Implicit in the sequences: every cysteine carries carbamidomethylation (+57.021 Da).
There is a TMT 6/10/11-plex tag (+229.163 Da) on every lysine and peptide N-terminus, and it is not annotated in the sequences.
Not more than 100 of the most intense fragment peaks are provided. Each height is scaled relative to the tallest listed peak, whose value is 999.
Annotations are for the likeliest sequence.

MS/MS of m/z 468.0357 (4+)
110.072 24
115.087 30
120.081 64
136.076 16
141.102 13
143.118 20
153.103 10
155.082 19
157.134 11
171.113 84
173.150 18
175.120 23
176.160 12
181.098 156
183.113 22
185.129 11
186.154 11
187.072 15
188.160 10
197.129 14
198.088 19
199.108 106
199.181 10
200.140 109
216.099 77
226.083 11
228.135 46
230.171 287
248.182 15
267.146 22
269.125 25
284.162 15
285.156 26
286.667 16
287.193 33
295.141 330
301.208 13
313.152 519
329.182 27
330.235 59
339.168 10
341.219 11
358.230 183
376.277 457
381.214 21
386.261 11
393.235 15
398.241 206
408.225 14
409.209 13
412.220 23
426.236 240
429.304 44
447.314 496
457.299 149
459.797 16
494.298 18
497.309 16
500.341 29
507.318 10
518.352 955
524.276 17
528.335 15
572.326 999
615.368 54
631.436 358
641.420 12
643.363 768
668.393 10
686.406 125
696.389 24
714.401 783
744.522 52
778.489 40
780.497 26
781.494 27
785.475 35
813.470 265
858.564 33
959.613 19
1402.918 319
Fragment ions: 376.277: y1 | 447.314: y2 | 518.352: y3 | 631.436: y4 | 744.522: y5 | 858.564: y6 | 959.613: y7 | 287.193: b1 | 358.230: b2 | 457.299: b3 | 572.326: b4 | 643.363: b5 | 714.401: b6 | 813.470: b7 | 500.341: y3-H2O | 696.389: b6-H2O | 330.235: a2 | 429.304: a3 | 615.368: a5 | 686.406: a6 | 785.475: a7 | 143.118: int AV-CO | 157.134: int IA-CO | 171.113: int AV | 181.098: int PT-H2O | 185.129: int IA | 187.072: int DA | 197.129: int VP | 198.088: int TN-H2O | 199.108: int PT | 200.140: int NI-CO | 216.099: int TN | 228.135: int NI | 295.141: int PTN-H2O | 313.152: int PTN | 329.182: int TNI | 341.219: int NII | 412.220: int VPTN | 426.236: int PTNI | 230.171: intact tag
Match: GAVDAAVPTNIIAAK (confidence 99%)
Formula: C78[13C]8H147N19[15N]2O24; Monoisotopic mass: 1868.1137 Da; Share of listed intensity explained: 87%; Backbone bonds with an ion: 14 of 14; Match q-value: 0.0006; Taxon: Homo sapiens; Precursor neutral mass: 1868.114 Da

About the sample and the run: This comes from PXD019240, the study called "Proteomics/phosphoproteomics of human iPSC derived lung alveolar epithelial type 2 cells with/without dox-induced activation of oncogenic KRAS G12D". The sample material stems from Homo sapiens. Experimental condition: strain: iPSC line with NKX2-1 GFP and SFTPC tdTomato reporters; material: iPSC-derived alveolar epithelial type 2 cells; genotype: doxycycline-inducible KRAS G12D in AAVS1; extract: whole proteome; tmt mix: doxycycline vs vehicle. Digestion of the proteins employed trypsin. Tandem mass spectra were obtained on Q Exactive HF-X. Where isotope peaks gave a fragment's charge, it was converted to its singly charged m/z.